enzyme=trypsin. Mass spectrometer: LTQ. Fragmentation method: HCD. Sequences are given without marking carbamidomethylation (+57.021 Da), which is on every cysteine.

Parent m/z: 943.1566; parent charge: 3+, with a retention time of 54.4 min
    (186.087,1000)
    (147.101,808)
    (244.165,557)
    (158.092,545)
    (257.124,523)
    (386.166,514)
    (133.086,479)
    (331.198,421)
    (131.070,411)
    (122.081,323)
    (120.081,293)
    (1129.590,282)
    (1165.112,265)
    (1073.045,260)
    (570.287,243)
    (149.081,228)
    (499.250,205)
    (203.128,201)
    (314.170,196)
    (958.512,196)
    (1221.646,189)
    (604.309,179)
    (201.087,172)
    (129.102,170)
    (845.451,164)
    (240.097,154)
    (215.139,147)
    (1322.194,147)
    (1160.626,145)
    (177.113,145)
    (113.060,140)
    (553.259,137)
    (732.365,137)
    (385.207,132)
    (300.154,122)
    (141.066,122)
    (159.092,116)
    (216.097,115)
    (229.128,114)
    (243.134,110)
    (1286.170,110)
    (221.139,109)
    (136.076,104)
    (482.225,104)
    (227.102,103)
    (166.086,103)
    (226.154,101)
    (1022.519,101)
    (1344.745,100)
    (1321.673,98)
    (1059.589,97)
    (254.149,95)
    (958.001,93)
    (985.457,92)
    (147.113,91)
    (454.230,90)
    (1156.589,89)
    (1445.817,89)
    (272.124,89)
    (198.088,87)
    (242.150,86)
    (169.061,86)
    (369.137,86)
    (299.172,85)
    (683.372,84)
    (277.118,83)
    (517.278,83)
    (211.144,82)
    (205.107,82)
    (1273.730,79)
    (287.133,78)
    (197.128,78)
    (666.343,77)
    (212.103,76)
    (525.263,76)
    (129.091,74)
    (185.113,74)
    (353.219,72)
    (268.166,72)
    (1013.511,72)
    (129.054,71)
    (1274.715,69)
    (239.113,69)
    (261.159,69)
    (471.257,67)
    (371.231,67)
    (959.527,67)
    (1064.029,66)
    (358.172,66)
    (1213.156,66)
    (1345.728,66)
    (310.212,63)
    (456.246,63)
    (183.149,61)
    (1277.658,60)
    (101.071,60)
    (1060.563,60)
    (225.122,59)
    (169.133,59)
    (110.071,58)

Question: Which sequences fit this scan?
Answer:
- NAAELALTETGSSHTALTTLLQSWSPK (99%)

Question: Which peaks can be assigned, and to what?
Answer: {"147.113": "y1", "244.165": "y2", "331.198": "y3", "517.278": "y4", "604.309": "y5", "732.365": "y6", "845.451": "y7", "1059.589": "y9", "1160.626": "y10", "1273.730": "y11", "1344.745": "y12", "1445.817": "y13", "958.001": "y18++", "1022.519": "y19++", "1073.045": "y20++", "1129.590": "y21++", "1165.112": "y22++", "1221.646": "y23++", "1286.170": "y24++", "1321.673": "y25++", "186.087": "b2", "257.124": "b3", "386.166": "b4", "499.250": "b5", "570.287": "b6", "683.372": "b7", "129.102": "y1-H2O", "226.154": "y2-H2O", "314.170": "y3-NH3", "358.172": "y6-NH3++", "471.257": "y8-NH3++", "1013.511": "y19-H2O++", "1064.029": "y20-H2O++", "1156.589": "y22-NH3++", "1277.658": "y24-NH3++", "169.061": "b2-NH3", "239.113": "b3-H2O", "240.097": "b3-NH3", "369.137": "b4-NH3", "482.225": "b5-NH3", "553.259": "b6-NH3", "666.343": "b7-NH3", "158.092": "a2", "229.128": "a3", "197.128": "int. LT-H2O", "198.088": "int. QS-H2O", "201.087": "int. AE", "215.139": "int. LT", "216.097": "int. QS", "225.122": "int. EL-H2O", "242.150": "int. LQ", "243.134": "int. EL", "272.124": "int. AAE", "385.207": "int. AAEL", "101.071": "Imm-Q", "110.071": "Imm-H", "159.092": "Imm-W"}